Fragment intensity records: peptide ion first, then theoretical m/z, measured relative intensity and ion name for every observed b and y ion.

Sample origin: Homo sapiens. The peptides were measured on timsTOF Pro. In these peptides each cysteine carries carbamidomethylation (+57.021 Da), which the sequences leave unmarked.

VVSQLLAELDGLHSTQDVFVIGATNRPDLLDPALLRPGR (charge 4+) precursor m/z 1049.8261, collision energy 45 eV
MZ 414.235 INT 646 <b4>
MZ 440.280 INT 999 <y8++>
MZ 527.319 INT 320 <b5>
MZ 610.877 INT 470 <y11++>
MZ 640.403 INT 320 <b6>
MZ 711.440 INT 372 <b7>
MZ 840.483 INT 418 <b8>
MZ 879.552 INT 261 <y8>
MZ 966.542 INT 450 <y18++>
MZ 1023.084 INT 673 <y19++>
MZ 1068.594 INT 438 <b10>
MZ 1072.619 INT 712 <y20++>
MZ 1146.153 INT 438 <y21++>
MZ 1220.747 INT 431 <y11>

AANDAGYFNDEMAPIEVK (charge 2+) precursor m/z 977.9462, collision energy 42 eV
MZ 257.124 INT 487 <b3>
MZ 372.151 INT 519 <b4>
MZ 375.224 INT 645 <y3>
MZ 443.188 INT 480 <b5>
MZ 500.210 INT 373 <b6>
MZ 585.361 INT 639 <y5>
MZ 656.398 INT 538 <y6>
MZ 663.273 INT 430 <b7>
MZ 787.438 INT 493 <y7>
MZ 810.342 INT 582 <b8>
MZ 916.481 INT 316 <y8>
MZ 924.385 INT 291 <b9>
MZ 1031.508 INT 727 <y9>
MZ 1039.412 INT 322 <b10>
MZ 1145.551 INT 582 <y10>
MZ 1168.454 INT 430 <b11>
MZ 1292.619 INT 999 <y11>
MZ 1370.532 INT 354 <b13>
MZ 1455.682 INT 114 <y12>
MZ 1512.704 INT 133 <y13>
MZ 1698.768 INT 120 <y15>

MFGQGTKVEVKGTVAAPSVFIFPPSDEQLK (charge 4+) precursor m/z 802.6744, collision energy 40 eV
MZ 517.298 INT 107 <y4>
MZ 632.325 INT 203 <y5>
MZ 710.380 INT 80 <y12++>
MZ 719.357 INT 221 <y6>
MZ 767.408 INT 125 <b15++>
MZ 802.422 INT 195 <y14++>
MZ 802.927 INT 212 <b16++>
MZ 816.410 INT 139 <y7>
MZ 873.459 INT 108 <y16++>
MZ 913.463 INT 999 <y8>
MZ 1060.531 INT 195 <y9>
MZ 1173.615 INT 126 <y10>
MZ 1320.683 INT 102 <y11>

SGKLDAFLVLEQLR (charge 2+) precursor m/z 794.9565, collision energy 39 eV
MZ 273.156 INT 649 <b3>
MZ 288.203 INT 413 <y2>
MZ 386.240 INT 528 <b4>
MZ 416.262 INT 47 <y3>
MZ 501.267 INT 549 <b5>
MZ 545.304 INT 361 <y4>
MZ 572.304 INT 868 <b6>
MZ 658.388 INT 999 <y5>
MZ 719.372 INT 413 <b7>
MZ 757.457 INT 413 <y6>
MZ 832.456 INT 759 <b8>
MZ 870.541 INT 905 <y7>
MZ 931.525 INT 534 <b9>
MZ 1017.609 INT 403 <y8>
MZ 1044.609 INT 361 <b10>
MZ 1088.646 INT 398 <y9>
MZ 1173.651 INT 246 <b11>
MZ 1203.673 INT 450 <y10>
MZ 1301.710 INT 303 <b12>
MZ 1316.757 INT 403 <y11>

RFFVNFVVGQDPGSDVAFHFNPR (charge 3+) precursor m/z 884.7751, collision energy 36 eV
MZ 272.172 INT 320 <y2>
MZ 332.682 INT 552 <b5++>
MZ 335.675 INT 457 <y5++>
MZ 386.215 INT 382 <y3>
MZ 406.216 INT 353 <b6++>
MZ 409.209 INT 359 <y6++>
MZ 444.727 INT 431 <y7++>
MZ 455.750 INT 251 <b7++>
MZ 494.262 INT 431 <y8++>
MZ 505.285 INT 353 <b8++>
MZ 533.283 INT 183 <y4>
MZ 550.314 INT 297 <b4>
MZ 551.775 INT 340 <y9++>
MZ 595.291 INT 353 <y10++>
MZ 623.802 INT 304 <y11++>
MZ 655.338 INT 320 <b11++>
MZ 664.357 INT 369 <b5>
MZ 670.342 INT 255 <y5>
MZ 672.328 INT 999 <y12++>
MZ 729.842 INT 245 <y13++>
MZ 793.871 INT 310 <y14++>
MZ 811.425 INT 359 <b6>
MZ 817.410 INT 418 <y6>
MZ 822.382 INT 251 <y15++>
MZ 833.405 INT 398 <b15++>
MZ 871.916 INT 323 <y16++>
MZ 882.939 INT 483 <b16++>
MZ 888.448 INT 542 <y7>
MZ 910.493 INT 679 <b7>
MZ 918.457 INT 225 <b17++>
MZ 921.450 INT 196 <y17++>
MZ 987.516 INT 238 <y8>
MZ 1009.562 INT 340 <b8>
MZ 1052.006 INT 369 <y19++>
MZ 1060.521 INT 290 <b19++>
MZ 1066.583 INT 225 <b9>
MZ 1102.543 INT 118 <y9>
MZ 1189.575 INT 235 <y10>
MZ 1191.077 INT 274 <b21++>
MZ 1194.642 INT 160 <b10>
MZ 1246.596 INT 72 <y11>
MZ 1309.669 INT 431 <b11>
MZ 1343.649 INT 186 <y12>
MZ 1458.676 INT 33 <y13>
MZ 1463.743 INT 163 <b13>
MZ 1586.735 INT 36 <y14>
MZ 1665.802 INT 496 <b15>

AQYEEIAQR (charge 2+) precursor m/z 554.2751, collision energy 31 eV
MZ 363.166 INT 188 <b3>
MZ 374.215 INT 212 <y3>
MZ 487.299 INT 230 <y4>
MZ 492.209 INT 156 <b4>
MZ 616.341 INT 419 <y5>
MZ 621.251 INT 228 <b5>
MZ 745.384 INT 456 <y6>
MZ 908.447 INT 999 <y7>

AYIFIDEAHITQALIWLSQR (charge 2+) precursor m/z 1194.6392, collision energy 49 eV
MZ 495.260 INT 492 <b4>
MZ 608.344 INT 591 <b5>
MZ 689.373 INT 999 <y5>
MZ 802.457 INT 647 <y6>
MZ 852.414 INT 570 <b7>
MZ 923.451 INT 781 <b8>
MZ 1060.510 INT 352 <b9>
MZ 1114.637 INT 464 <y9>
MZ 1274.642 INT 155 <b11>
MZ 1328.769 INT 640 <y11>
MZ 1699.905 INT 598 <b15>

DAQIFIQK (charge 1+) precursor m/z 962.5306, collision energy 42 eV
MZ 315.130 INT 927 <b3>
MZ 388.255 INT 468 <y3>
MZ 428.214 INT 324 <b4>
MZ 535.324 INT 999 <y4>
MZ 575.282 INT 621 <b5>
MZ 648.408 INT 873 <y5>
MZ 688.366 INT 693 <b6>
MZ 816.425 INT 108 <b7>

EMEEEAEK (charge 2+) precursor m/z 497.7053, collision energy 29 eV
MZ 261.090 INT 516 <b2>
MZ 347.193 INT 351 <y3>
MZ 476.235 INT 582 <y4>
MZ 605.278 INT 380 <y5>
MZ 719.255 INT 179 <b6>
MZ 734.320 INT 999 <y6>
MZ 865.361 INT 187 <y7>